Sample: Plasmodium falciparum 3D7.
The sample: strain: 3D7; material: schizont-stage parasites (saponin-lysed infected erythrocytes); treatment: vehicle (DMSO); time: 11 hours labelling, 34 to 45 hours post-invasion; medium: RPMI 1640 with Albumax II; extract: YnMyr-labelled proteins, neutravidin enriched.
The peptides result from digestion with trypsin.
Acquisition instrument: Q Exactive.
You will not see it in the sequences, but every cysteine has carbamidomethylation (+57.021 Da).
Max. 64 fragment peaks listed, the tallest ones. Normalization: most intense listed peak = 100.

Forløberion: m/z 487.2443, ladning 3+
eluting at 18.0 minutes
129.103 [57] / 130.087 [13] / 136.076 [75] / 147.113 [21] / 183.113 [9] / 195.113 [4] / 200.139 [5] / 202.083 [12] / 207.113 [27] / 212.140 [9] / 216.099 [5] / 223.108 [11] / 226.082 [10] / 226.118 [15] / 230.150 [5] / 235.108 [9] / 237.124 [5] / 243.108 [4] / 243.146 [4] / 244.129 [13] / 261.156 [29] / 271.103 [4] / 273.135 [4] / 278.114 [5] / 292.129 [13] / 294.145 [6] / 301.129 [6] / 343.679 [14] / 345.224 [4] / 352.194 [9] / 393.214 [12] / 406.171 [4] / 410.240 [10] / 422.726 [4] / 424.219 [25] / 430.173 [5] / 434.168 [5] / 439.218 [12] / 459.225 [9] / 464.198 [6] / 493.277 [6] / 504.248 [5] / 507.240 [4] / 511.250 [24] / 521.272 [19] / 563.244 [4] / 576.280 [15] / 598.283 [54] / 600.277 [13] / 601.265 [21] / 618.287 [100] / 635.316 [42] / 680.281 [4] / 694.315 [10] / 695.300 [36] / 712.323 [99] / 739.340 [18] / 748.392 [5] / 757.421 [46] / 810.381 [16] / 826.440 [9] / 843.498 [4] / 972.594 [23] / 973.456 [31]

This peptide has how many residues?
Residue count: 12.

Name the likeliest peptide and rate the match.
KTYQNINSSYNK
Confidence: very high, 99%

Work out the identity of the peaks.
m/z 129.103: y1-H2O
m/z 130.087: y1-NH3
m/z 136.076: imm(Y)
m/z 147.113: y1
m/z 202.083: NS internal
m/z 212.140: b2-H2O
m/z 230.150: b2
m/z 243.108: QN internal
m/z 243.146: y2-H2O
m/z 244.129: y2-NH3
m/z 261.156: y2
m/z 278.114: YN internal
m/z 292.129: YQ internal
m/z 393.214: b3
m/z 406.171: YQN internal
m/z 424.219: y3
m/z 493.277: a4
m/z 504.248: b4-NH3
m/z 511.250: y4
m/z 521.272: b4
m/z 598.283: y5
m/z 618.287: b5-NH3
m/z 635.316: b5
m/z 694.315: y6-H2O
m/z 695.300: y6-NH3
m/z 712.323: y6
m/z 748.392: b6

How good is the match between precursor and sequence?
From the calculated m/z, 487.2440, an error of +0.5 ppm follows.

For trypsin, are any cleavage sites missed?
Yes: after K1 (1 in all).

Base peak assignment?
The identity of the m/z 618.287 peak is b5-NH3: the first 5 residues (KTYQN), charge 1+ after loss of ammonia.